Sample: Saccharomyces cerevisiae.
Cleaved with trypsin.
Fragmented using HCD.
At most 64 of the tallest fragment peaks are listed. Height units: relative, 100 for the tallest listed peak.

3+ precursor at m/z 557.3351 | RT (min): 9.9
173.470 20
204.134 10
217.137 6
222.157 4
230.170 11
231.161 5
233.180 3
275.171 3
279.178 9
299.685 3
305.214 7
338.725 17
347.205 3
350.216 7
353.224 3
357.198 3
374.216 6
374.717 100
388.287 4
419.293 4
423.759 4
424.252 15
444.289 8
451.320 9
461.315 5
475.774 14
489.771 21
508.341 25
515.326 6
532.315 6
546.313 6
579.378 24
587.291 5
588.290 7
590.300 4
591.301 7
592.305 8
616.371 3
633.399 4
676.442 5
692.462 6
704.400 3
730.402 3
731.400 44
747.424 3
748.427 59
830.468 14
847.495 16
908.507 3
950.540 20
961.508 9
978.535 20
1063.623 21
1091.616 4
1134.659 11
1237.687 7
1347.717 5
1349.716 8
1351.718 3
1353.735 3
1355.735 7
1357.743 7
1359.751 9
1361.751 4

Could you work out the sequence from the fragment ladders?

Precursor at m/z 557.3351 and 3+, hence neutral mass 1668.983 Da.

y series | from C-terminus | start H2O + H+ (19.018):
y1 451.320: +432.302 = K(+304.21)
y2 508.341: +57.021 = G
y3 579.378: +71.037 = A
y4 692.462: +113.084 = L/I
Remainder from the last y ion to MH+: 977.53 = a stretch that the mass alone does not identify

From the N-terminus, the b series, with one proton (1.007) as its origin:
b1 461.315: +460.308 = R with the terminal +304.21
b3 633.399: +172.084 = possibly A + T (order not shown)
b4 748.427: +115.028 = D
b5 847.495: +99.068 = V
b6 978.535: +131.040 = M
b7 1091.616: +113.081 = L/I
From the end of the b ladder to the whole peptide (MH+, less water): 560.36 = possibly K(+304.21) + Q (order not shown)

Partial sequence: [iTRAQ8plex]-R[gap 172.084]DVMLAGK[iTRAQ8plex]. L = Leu or Ile.

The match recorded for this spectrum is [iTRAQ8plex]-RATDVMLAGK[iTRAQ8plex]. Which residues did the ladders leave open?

172.084 = AT (calculated 172.085)
Calculated mass 1668.981 Da; observed 1668.983 Da.

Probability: 99%
Ions assigned: 231.161 is b1(2+), 305.214 is cleaved tag, 374.717 is b4(2+), 424.252 is b5(2+), 451.320 is y1, 461.315 is b1, 489.771 is b6(2+), 508.341 is y2, 515.326 is b2-17, 546.313 is b7(2+), 579.378 is y3, 616.371 is b3-17, 633.399 is b3, 692.462 is y4, 731.400 is b4-17, 748.427 is b4, 830.468 is b5-17, 847.495 is b5, 950.540 is a6, 961.508 is b6-17, 978.535 is b6, 1063.623 is a7, 1091.616 is b7